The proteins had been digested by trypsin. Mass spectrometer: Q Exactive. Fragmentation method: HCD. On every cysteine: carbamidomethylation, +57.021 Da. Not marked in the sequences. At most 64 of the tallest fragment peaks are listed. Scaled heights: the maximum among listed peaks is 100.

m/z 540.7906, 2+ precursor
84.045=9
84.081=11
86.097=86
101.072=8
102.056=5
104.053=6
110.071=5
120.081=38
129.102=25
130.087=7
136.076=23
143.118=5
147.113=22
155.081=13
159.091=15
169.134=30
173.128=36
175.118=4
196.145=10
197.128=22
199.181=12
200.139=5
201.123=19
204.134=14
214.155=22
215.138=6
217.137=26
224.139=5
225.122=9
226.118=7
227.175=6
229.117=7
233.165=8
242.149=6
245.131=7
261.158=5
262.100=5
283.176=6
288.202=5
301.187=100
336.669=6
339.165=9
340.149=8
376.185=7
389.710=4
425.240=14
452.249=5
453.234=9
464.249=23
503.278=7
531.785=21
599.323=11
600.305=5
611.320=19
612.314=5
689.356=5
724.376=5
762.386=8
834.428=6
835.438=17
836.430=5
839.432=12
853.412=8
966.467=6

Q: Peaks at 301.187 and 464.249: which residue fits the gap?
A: The spacing comes out at 163.062. That corresponds to tyrosine (Y), residue mass 163.063.

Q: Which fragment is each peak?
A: y1 = 147.113, y2 = 204.134, y3 = 301.187, y4 = 464.249, y5 = 611.320, y7 = 839.432, b2 = 242.149, y1-H2O = 129.102, y1-NH3 = 130.087, y3-H2O = 283.176, b2-H2O = 224.139, b2-NH3 = 225.122, b3-H2O = 339.165, b3-NH3 = 340.149, b4-H2O = 452.249, b4-NH3 = 453.234, b5-H2O = 599.323, b5-NH3 = 600.305, b6-H2O = 762.386, a1 = 101.072, a2 = 214.155, p-H2O++ = 531.785, internal PG = 155.081, internal LD-CO = 201.123, internal LD = 229.117, internal IF-CO = 233.165, internal IF = 261.158, internal DIF = 376.185, imm. Q-NH3 = 84.045, imm. K-NH3 = 84.081, imm. L/I = 86.097, imm. F = 120.081, imm. Y = 136.076

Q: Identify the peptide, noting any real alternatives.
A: QLDIFYPGK
P(correct): 0.99
Lower-ranked matches: none found

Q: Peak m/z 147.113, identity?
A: m/z 147.113 is y1: the last residue (K), charge 1+.

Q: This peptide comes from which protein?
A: Peptidase S1 domain-containing protein (PSYICH_LOCUS1831, A0A9P0CHU8), residues 182 to 190 (shared; other genes: 1).

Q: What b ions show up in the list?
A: b2.

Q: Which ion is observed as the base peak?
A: m/z: 301.187 | Ion: y3 | Description: the last 3 residues (PGK), charge 1+